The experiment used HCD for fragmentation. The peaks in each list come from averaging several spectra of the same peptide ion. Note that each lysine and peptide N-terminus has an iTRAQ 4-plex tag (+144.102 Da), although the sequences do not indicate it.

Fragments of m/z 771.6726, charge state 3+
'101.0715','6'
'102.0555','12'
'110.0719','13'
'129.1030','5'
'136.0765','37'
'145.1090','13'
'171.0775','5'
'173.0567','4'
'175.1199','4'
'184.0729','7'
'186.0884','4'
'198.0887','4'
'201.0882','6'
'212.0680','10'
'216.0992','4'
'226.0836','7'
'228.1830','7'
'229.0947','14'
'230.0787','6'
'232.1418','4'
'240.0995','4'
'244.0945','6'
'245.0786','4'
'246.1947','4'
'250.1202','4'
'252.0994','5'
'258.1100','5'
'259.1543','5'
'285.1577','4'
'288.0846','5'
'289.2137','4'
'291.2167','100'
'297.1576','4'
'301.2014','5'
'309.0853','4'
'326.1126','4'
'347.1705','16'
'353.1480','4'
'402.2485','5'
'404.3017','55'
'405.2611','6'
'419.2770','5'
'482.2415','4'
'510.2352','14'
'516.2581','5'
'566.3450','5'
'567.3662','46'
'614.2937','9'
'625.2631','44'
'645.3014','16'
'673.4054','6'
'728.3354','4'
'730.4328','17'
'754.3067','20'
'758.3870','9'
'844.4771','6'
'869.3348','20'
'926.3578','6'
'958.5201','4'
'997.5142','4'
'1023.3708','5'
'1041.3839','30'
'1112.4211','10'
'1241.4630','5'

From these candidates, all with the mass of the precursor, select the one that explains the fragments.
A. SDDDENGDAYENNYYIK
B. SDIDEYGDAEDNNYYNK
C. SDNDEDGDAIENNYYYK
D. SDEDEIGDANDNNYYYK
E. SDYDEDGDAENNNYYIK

The answer is SDYDEDGDAENNNYYIK, option E.

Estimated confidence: confident
Labelled peaks:
291.22  y(1)
404.30  y(2)
567.37  y(3)
625.26  b(4)
136.08  imm(Y)
1041.38  b(8)
869.33  b(6)
754.31  b(5)
730.43  y(4)
347.17  b(2)
510.24  b(3)
229.09  int. NN
145.11  whole tag
102.06  imm(E)
1112.42  b(9)
226.08  int. EN-H2O
244.09  int. EN
844.48  y(5)
926.36  b(7)
201.09  int. AE
288.08  int. DGD
1241.46  b(10)
1023.37  b(8)-H2O
245.08  int. DE
482.24  a(3)
173.06  int. DG
216.10  int. EN-CO
958.52  y(6)
232.14  b(1)